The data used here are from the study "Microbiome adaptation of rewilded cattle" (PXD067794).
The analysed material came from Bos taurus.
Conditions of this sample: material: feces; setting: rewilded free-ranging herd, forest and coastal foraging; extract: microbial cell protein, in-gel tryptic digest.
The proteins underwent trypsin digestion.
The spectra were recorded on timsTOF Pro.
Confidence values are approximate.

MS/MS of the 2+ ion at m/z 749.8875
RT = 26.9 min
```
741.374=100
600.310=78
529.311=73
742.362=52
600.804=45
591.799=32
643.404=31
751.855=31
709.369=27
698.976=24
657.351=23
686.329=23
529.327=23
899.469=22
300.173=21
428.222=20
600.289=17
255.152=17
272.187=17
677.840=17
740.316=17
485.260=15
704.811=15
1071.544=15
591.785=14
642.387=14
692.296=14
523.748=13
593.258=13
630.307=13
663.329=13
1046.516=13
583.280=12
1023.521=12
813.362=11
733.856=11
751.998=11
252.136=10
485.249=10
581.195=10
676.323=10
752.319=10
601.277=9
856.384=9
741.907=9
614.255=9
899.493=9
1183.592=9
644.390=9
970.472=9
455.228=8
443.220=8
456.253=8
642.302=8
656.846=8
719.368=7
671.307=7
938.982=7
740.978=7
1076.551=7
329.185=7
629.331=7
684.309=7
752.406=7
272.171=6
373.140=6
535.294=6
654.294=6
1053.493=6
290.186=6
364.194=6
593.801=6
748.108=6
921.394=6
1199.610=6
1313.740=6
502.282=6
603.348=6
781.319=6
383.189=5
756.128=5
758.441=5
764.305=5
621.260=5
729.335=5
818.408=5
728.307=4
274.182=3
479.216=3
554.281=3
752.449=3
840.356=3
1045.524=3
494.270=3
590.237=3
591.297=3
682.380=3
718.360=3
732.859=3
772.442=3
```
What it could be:
1. WLQGN(+0.98)QELPREK | 95%
Mods: deamidation on N5; Calculated mass: 1497.7576 Da; Precursor error: +1.9 ppm; Explained intensity: 31%; Backbone bonds with an ion: 7 of 11; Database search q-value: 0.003; Neutral mass: 1497.760 Da; Residues the ladder does not order: Q6-E7, P9-K12
Peaks accounted for: a(2) at 272.171; b(2) at 300.173; b(3) at 428.222; b(4) at 485.249; y(4) at 529.311; y(10)-H2O 2+ at 591.297; y(10)-NH3 2+ at 591.785; b(5) at 600.289; y(10) 2+ at 600.310; y(5) at 642.387; y(11) 2+ at 656.846; precursor-NH3 2+ at 741.374; b(7)-NH3 at 840.356; y(7) at 899.493; b(8) at 970.472; y(9) at 1071.544; y(10) at 1199.610